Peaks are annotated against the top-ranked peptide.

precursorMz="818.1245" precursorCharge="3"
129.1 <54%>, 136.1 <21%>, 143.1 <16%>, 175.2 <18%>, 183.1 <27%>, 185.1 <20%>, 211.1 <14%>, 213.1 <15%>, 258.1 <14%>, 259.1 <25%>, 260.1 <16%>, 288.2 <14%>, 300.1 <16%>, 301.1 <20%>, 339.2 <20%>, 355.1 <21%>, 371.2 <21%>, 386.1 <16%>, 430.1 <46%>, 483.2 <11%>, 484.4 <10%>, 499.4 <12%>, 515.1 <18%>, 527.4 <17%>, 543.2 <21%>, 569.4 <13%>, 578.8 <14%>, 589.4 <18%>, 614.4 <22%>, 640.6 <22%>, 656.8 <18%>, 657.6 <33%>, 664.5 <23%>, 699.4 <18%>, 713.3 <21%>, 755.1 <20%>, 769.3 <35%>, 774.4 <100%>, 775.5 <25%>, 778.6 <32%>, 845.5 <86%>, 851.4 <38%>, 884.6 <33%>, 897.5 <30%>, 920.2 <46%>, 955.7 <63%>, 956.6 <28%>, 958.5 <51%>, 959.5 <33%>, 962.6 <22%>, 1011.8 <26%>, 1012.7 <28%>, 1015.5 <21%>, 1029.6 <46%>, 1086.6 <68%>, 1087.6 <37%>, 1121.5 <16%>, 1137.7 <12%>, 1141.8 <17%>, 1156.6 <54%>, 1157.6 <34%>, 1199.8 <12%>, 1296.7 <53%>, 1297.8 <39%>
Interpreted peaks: 175.2 (y1 +R), 589.4 (y5), 774.4 (y7 +GQ), 845.5 (y8 +A), 958.5 (y9 +L), 1029.6 (y10 +A), 1086.6 (y11 +G), 1199.8 (y12 +L), 1296.7 (y13 +P), 713.3 (y14²⁺ +Q), 778.6 (y15²⁺ +M), 527.4 (b5), 897.5 (b8 +LEQ), 1156.6 (b10 +MQ), 578.8 (b10²⁺), 258.1 (y2-H2O), 259.1 (y2-NH3), 371.2 (y3-H2O), 699.4 (y6-H2O), 211.1 (b2-NH3), 499.4 (a5), 775.5 (y7 isotope), 959.5 (y9 isotope), 1087.6 (y11 isotope), 1157.6 (b10 isotope), 1297.8 (y13 isotope)
Peptide call: KVSLVLEQMQPLGALAGQAELTR
Confidence in the match: 99%
Modified residues: none; Precursor mass error: -0.1 ppm; Explained intensity: 49%; Protein's organism: Mus musculus; Neutral mass: 2451.352 Da

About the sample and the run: Species of origin: Mus musculus. Proteins were digested with trypsin. The measurements used Orbitrap Fusion as the mass spectrometer and HCD for fragmentation. Fragment m/z values are accurate only to about 0.5.